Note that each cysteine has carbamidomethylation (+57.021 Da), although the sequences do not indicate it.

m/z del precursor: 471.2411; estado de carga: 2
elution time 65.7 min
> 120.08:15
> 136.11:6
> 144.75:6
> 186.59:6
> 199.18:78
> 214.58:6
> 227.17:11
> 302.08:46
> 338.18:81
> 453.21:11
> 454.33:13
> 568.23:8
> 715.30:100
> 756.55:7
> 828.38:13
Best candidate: IIFDDYR (almost certain, 99%)
Modified residues: none; Theoretical neutral mass: 940.4654 Da; Mass error: +2.4 ppm; Matched intensity: 78%; Cleavages seen: 5 of 6; Order not fixed by the main ion series: Y6-R7
Fragment matches: y2 = 338.18; y3 = 453.21; y4 = 568.23; y5 = 715.30; y6 = 828.38; b2 = 227.17; a2 = 199.18; imm(F) = 120.08

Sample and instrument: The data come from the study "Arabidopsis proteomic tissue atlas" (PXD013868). Organism(s): Arabidopsis thaliana. The sample: strain: Columbia-0; genotype: wild type. The digestion used trypsin. Spectra were acquired by HCD fragmentation; the instrument was Q Exactive HF.